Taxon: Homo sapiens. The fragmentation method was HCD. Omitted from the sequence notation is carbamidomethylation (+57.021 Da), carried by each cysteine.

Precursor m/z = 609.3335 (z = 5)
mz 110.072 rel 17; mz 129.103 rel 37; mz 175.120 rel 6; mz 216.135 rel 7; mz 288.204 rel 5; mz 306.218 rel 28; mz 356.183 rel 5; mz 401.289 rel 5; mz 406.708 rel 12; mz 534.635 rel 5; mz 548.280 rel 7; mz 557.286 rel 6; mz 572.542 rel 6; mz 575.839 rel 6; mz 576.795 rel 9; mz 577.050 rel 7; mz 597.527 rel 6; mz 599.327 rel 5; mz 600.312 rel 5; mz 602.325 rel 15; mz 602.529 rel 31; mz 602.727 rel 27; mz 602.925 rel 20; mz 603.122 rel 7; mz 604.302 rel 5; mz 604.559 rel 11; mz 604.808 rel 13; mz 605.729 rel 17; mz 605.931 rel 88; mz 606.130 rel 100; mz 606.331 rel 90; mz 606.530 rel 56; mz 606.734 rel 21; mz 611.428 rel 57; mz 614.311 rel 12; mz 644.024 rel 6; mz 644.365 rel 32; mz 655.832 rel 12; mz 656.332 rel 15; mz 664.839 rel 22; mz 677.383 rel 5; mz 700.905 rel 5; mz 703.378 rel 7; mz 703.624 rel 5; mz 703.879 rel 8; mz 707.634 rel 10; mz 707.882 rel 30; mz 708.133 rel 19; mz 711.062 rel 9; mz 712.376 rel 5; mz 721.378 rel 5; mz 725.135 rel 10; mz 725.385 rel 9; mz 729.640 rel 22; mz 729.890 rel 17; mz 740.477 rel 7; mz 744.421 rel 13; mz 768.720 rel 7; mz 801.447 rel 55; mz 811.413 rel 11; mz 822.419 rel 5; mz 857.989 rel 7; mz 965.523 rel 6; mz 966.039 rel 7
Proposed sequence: KSPFNHTTTVNTINSIHSSVHEPLLIR (99%)
Mods: none
Precursor mass error: +8.7 ppm
From protein: Leucine-rich repeat-containing protein 4C (LRRC4C, Q9HCJ2)
Protein positions: 602-628
Protein's organism: Homo sapiens
Observed mass: 3041.631 Da
Matched peaks: {"y1": 175.120, "y2": 288.204, "y3": 401.289, "y5": 611.428, "y5^2+": 306.218, "y6": 740.477, "y10^2+": 575.839, "y11^2+": 644.365, "y12^2+": 700.905, "y13^2+": 744.421, "y14^2+": 801.447, "y14^3+": 534.635, "y15^2+": 857.989, "y17^2+": 965.523, "y17^3+": 644.024, "b2": 216.135, "b6^2+": 356.183, "b7^2+": 406.708, "b10^2+": 557.286, "b11^2+": 614.311, "b12^2+": 664.839, "b13^2+": 721.378, "b15^3+": 548.280, "b22^3+": 811.413, "b12-H2O^2+": 655.832, "b12-NH3^2+": 656.332, "b13-H2O^2+": 712.376, "prec-H2O^5+": 605.729, "prec-NH3^5+": 605.931, "Imm-H": 110.072, "prec-NH3^5+ 13C": 606.130, "prec-NH3^5+ 13C2": 606.331, "prec-NH3^5+ 13C3": 606.530}